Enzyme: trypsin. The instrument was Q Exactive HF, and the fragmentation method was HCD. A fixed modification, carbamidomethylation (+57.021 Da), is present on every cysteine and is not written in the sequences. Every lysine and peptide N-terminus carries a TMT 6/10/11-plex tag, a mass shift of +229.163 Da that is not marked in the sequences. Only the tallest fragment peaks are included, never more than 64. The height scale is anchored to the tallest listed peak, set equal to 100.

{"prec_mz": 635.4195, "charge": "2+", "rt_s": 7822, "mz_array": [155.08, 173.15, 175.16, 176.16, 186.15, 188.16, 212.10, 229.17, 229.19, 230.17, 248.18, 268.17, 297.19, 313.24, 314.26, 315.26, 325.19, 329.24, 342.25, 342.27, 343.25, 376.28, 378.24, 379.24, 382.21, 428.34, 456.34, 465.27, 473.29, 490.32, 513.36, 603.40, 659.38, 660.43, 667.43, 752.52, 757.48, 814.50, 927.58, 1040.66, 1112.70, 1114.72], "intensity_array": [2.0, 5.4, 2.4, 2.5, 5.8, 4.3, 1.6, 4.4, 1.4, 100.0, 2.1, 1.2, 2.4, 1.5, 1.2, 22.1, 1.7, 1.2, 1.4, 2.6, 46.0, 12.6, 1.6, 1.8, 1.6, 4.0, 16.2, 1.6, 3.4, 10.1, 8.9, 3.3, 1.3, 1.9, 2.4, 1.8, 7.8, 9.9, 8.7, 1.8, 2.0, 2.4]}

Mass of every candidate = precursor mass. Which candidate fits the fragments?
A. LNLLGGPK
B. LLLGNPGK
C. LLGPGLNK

Final answer: C, LLGPGLNK.

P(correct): 0.99
Fragment matches: 155.08: internal GP; 212.10: internal GPG; 230.17: intact tag; 268.17: internal LGP; 315.26: a1; 325.19: internal LGPG; 343.25: b1; 376.28: y1; 379.24: y5 2+; 382.21: internal PGLN; 428.34: a2; 456.34: b2; 473.29: y2-NH3; 490.32: y2; 513.36: b3; 603.40: y3; 660.43: y4; 667.43: b5; 757.48: y5; 814.50: y6; 927.58: y7